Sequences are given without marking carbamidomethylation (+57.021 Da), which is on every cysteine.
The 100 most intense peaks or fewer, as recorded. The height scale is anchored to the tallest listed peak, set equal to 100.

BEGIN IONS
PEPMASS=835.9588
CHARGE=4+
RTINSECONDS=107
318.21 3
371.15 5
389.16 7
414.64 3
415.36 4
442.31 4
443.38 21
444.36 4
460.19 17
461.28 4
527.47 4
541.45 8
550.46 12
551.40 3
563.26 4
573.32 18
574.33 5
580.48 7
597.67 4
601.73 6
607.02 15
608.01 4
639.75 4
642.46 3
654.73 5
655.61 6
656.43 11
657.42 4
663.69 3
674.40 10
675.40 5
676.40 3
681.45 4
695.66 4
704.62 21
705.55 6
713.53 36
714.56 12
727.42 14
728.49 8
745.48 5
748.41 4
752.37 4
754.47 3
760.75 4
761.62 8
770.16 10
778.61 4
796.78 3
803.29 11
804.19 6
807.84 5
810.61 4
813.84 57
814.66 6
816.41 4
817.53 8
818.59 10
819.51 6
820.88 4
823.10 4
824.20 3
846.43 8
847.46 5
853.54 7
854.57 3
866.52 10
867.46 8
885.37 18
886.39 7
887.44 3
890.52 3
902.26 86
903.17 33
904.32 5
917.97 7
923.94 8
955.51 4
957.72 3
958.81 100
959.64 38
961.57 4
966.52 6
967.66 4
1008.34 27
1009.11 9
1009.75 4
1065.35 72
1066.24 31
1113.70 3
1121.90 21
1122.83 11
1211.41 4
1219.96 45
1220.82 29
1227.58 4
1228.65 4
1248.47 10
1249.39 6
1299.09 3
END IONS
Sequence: (+26.02)-M(+15.99)GSAALTATGPVLNVLPLAVNLHATEDLPTLAK (confidence 85%)
Modified residues: an acetaldehyde adduct on the N-terminus and oxidation on M1 | Theoretical neutral mass: 3339.8112 Da | Precursor mass error: -1.5 ppm | Explained intensity: 57% | Bond coverage: 14 of 32 | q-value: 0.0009
Fragment ions: 958.81 = y18(2+), 902.26 = y17(2+), 1065.35 = y20(2+), 813.84 = y23(3+), 1219.96 = y23(2+), 713.53 = b15(2+), 1008.34 = y19(2+) or b21-H2O(2+), 1121.90 = y21(2+), 885.37 = b10-H2O, 573.32 = b6, 460.19 = b5, 607.02 = b13(2+), 727.42 = b8-H2O, 550.46 = b12(2+), 656.43 = b7-H2O, 818.59 = b17(2+), 1248.47 = y24(2+), 674.40 = b7, 770.16 = b16(2+), 728.49 = b8-H2O iso1, 846.43 = b9, 389.16 = b4, 853.54 = y16(2+), 745.48 = b8, 574.33 = b6 iso1, 675.40 = b7 iso1, 371.15 = b4-H2O, 847.46 = b9 iso1, 657.42 = b7-H2O iso1, 461.28 = b5 iso1, 642.46 = y6, 318.21 = b3

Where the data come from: Digest: trypsin. Spectra from LTQ Orbitrap Velos. Fragment tolerance: 0.5 m/z.